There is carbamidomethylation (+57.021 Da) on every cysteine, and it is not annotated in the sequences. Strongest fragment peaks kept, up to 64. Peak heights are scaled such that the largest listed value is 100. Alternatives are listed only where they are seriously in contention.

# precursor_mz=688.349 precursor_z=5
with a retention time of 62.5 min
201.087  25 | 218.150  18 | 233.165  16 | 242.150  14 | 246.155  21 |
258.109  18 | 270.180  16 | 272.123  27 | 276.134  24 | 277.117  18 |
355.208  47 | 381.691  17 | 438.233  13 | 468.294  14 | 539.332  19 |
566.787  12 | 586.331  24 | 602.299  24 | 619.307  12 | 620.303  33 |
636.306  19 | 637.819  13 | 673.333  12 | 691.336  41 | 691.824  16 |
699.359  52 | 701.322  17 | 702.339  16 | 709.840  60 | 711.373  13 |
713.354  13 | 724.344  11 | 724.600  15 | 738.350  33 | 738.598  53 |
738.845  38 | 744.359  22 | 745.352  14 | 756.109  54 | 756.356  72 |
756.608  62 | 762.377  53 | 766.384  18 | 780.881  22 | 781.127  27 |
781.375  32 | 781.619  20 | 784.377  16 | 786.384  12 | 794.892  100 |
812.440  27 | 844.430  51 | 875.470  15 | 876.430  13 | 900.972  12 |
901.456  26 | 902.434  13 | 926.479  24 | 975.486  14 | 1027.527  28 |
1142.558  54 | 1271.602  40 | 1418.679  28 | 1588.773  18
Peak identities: y14 2+ = 794.892, y12 2+ = 709.840, y10 = 1142.558, b8 = 762.377, y6 = 699.359, y15 2+ = 844.430, y3 = 355.208, b7 = 691.336, y11 = 1271.602, b6 = 620.303, y9 = 1027.527, y12 = 1418.679, int. EAA = 272.123, y7 = 812.440, int. EA = 201.087, b2 = 276.134, y8 = 926.479, b6-H2O = 602.299, b8-H2O = 744.359, y11 2+ = 636.306, y5 = 539.332, y2 = 218.150, int. QE = 258.109, y13 2+ = 766.384, y14 = 1588.773, int. FE = 277.117, y12-NH3 2+ = 701.322, int. LVG = 270.180, b9 = 875.470, b8-NH3 = 745.352, int. LQ = 242.150, y4 = 468.294, b7-H2O = 673.333, y16 2+ = 900.972, y14-NH3 2+ = 786.384
Suggested sequence: FQSSAVAALQEAAEAYLVGLFEDTNLCAIHAK
Reliability: 99%
Intensity explained: 59%
Cleavages seen: 20 of 31
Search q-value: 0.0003
Precursor neutral mass: 3436.709 Da
Residues the ladder does not order: F1-Q2, S3-V6, Q10-Y16, A31-K32

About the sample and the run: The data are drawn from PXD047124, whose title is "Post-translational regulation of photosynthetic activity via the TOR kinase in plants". The biological source of the sample is Nicotiana benthamiana. Sample details: material: leaf; treatment: vehicle (DMSO). Enzyme used for proteolysis: trypsin. The spectra come from Q Exactive, and fragmentation was by HCD.